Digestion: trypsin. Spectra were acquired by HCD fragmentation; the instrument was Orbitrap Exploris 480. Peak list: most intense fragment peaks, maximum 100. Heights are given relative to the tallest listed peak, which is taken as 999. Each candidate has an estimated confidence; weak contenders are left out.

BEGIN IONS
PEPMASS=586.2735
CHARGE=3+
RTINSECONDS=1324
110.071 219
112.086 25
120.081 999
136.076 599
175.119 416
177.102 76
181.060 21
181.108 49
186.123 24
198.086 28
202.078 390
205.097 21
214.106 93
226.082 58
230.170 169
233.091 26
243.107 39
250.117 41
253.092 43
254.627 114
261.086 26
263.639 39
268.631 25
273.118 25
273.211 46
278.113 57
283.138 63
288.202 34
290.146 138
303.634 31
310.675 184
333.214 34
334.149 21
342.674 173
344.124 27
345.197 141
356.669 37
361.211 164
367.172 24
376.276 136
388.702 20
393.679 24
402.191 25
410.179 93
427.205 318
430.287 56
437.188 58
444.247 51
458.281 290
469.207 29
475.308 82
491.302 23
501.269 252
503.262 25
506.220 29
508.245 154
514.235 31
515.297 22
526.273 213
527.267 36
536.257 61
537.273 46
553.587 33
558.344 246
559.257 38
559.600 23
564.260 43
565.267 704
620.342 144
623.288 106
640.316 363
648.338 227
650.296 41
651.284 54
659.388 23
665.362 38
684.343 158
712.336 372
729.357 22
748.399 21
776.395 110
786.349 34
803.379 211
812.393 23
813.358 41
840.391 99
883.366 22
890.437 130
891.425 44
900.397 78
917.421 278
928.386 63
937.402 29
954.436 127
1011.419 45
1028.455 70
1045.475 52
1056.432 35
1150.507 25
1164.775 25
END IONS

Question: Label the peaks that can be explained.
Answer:
y1+ +R	175.119
y2+ +D	290.146
y3+ +H	427.205
y3++	214.106
y4+ +V	526.273
y4++	263.639
y5+ +N	640.316
y6+ +Y	803.379
y6++	402.191
y7+ +N	917.421
y8+ +Q	1045.475
b1+ +[+229.1629]-M	361.211
b2+ +M[+15.9949]	508.245
b3+ +G	565.267
b4+ +F	712.336
b5+ +Q	840.391
b6+ +N	954.436
y2-NH3+	273.118
y3-NH3+	410.179
y5-NH3+	623.288
y6-NH3+	786.349
y6-NH3++	393.679
y7-NH3+	900.397
y8-NH3+	1028.455
y8-H2O++	514.235
b2-CH4SO+	444.247
b3-CH4SO+	501.269
b4-CH4SO+	648.338
b5-CH4SO+	776.395
b6-CH4SO+	890.437
b6-NH3+	937.402
a1+	333.214
a3+	537.273
a4+	684.343
internal GF-CO	177.102
internal GF	205.097
internal QN	243.107
internal NY-CO	250.117
internal HD	253.092
internal NY	278.113
imm. H	110.071
imm. R-NH3	112.086
imm. F	120.081
imm. Y	136.076
whole tag	230.170

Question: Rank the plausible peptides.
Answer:
#1 [+229.1629]-MM[+15.9949]GFQNYNVHDR, probability 0.98

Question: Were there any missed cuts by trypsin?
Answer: No.

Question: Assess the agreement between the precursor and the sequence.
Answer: Expected m/z 586.2747; deviation -2.1 ppm.

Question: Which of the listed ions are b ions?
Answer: b1, b2, b3, b4, b5 and b6.